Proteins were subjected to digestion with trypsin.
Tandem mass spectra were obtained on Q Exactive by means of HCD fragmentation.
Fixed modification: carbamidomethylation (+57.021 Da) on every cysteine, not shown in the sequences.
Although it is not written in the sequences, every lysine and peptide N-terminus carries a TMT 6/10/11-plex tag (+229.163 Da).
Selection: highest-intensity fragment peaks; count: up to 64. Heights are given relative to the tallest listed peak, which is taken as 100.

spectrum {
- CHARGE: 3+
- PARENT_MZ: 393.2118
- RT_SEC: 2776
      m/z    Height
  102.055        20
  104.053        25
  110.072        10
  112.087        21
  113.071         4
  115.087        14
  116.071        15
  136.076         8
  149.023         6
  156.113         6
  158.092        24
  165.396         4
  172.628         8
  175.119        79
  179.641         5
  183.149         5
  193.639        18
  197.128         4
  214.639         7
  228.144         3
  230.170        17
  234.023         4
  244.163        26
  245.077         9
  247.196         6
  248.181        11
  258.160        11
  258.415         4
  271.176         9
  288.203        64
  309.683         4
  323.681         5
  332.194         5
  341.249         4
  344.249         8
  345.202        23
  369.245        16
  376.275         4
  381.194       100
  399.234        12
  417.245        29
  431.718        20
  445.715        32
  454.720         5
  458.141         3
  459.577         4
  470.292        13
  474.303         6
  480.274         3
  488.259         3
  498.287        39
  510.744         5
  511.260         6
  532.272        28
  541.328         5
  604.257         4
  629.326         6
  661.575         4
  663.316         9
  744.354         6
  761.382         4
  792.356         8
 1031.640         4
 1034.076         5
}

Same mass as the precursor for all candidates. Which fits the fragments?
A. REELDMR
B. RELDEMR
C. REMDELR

Choice C (REMDELR).

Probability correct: 0.99
Peak labels: imm. E 102.055, imm. M 104.053, imm. R-NH3 112.087, y1-NH3 158.092, y1 175.119, b1 2+ 193.639, whole tag 230.170, int DE 245.077, b2 2+ 258.160, y2-NH3 271.176, y2 288.203, b3 2+ 323.681, b4 2+ 381.194, y3-H2O 399.234, y3 417.245, b5 2+ 445.715, b2-NH3 498.287, y4 532.272, b3-NH3 629.326, y5 663.316, b4-NH3 744.354, b4 761.382, y6 792.356